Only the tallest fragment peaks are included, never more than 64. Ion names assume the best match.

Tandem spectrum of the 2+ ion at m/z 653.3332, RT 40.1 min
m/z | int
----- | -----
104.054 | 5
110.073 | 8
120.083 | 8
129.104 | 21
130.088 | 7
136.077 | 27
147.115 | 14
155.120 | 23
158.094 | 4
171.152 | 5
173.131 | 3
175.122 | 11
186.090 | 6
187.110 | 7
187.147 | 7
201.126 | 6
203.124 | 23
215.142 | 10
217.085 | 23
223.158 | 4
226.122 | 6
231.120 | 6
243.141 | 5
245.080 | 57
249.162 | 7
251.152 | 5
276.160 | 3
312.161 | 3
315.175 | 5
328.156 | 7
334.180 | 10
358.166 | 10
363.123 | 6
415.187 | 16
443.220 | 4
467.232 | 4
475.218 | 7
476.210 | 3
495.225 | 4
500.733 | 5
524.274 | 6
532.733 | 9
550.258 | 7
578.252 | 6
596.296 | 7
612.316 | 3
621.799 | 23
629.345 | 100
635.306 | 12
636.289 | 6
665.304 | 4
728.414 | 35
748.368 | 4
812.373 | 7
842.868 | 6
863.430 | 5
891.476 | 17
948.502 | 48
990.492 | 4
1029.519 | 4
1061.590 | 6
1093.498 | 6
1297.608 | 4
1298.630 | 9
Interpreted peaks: 175.122 -> y1 +R; 629.345 -> y6; 315.175 -> y6^2; 728.414 -> y7 +V; 891.476 -> y8 +Y; 948.502 -> y9 +G; 1061.590 -> y10 +L; 245.080 -> b2 +DE; 358.166 -> b3 +L; 415.187 -> b4 +G; 578.252 -> b5 +Y; 158.094 -> y1-NH3; 612.316 -> y6-NH3; 217.085 -> a2; 550.258 -> a5; 334.180 -> int LGY; 136.077 -> immonium Y
Top hit: DELGYVPNTAAR, probability 99%
Calculated monoisotopic mass: 1304.6361 Da
Error: +12.1 ppm
Explained intensity: 53%
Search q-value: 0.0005
Organism: Leuconostoc gasicomitatum
Order taken from the database: D1-E2, P7-A11

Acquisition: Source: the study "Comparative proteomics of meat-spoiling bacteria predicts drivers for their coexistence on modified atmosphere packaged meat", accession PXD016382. Experimental condition: material: bacterial cells; medium: meat simulation medium; time: exponential growth phase. The peptides result from digestion with trypsin. Which instrument and fragmentation? Q Exactive HF-X and HCD.